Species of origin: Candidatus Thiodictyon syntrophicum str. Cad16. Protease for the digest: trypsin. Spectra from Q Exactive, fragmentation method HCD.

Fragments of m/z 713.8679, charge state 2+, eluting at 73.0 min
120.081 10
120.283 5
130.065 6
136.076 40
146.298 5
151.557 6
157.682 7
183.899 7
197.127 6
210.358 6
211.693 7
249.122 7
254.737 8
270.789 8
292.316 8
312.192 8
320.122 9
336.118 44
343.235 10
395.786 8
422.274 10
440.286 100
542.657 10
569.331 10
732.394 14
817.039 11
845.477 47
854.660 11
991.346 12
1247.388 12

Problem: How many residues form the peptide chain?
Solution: Peptide length = 12 residues.

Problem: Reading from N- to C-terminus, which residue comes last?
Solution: It is lysine (K).

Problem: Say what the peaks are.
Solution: 120.081 = imm(F), 136.076 = imm(Y), 197.127 = internal PV, 320.122 = internal GDF, 336.118 = b3+, 343.235 = y3+, 422.274 = y4-H2O+, 440.286 = y4+, 569.331 = y5+, 732.394 = y6+, 845.477 = y7+

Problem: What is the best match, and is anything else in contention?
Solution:
1) YGDFVLYEPPVK, probability 0.99

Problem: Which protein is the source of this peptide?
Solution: Cytochrome c-type biogenesis protein (THSYN_22420, A0A2K8UDA8), residues 93 to 104.

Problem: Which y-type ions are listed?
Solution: y3, y4, y5, y6 and y7.

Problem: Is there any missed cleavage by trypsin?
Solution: None were missed.

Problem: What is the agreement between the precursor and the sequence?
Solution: The theoretical value, m/z 713.8663, yields a relative error of +2.3 ppm.